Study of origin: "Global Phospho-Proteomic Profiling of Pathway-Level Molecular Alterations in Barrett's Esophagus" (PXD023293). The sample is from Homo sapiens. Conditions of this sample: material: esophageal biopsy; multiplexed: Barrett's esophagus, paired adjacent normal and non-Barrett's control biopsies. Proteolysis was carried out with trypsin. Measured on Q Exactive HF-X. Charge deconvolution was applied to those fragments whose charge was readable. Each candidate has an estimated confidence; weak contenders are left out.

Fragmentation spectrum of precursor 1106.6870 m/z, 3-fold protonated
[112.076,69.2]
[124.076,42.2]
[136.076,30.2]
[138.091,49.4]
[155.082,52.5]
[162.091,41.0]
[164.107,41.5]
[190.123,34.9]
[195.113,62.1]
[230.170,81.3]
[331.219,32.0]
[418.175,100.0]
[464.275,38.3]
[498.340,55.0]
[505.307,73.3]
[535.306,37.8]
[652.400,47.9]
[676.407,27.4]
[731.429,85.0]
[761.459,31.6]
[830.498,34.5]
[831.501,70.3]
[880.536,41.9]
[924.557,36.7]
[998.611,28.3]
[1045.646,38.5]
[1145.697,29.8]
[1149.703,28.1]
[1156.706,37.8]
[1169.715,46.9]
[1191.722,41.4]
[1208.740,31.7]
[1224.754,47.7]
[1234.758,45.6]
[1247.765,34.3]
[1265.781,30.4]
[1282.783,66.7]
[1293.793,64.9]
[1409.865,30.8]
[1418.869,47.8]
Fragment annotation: 1208.740 y9 | 924.557 y16 2+ | 1224.754 y21 2+ | 331.219 b1 | 1191.722 y9-NH3 | 830.498 y14-H2O 2+ | 230.170 tag ion
Best hit: (tmt)-TSILIIC(cam)ILITGLGIISVISHLTK(ac)RRR
Est. probability: 40%
Measured neutral mass: 3317.039 Da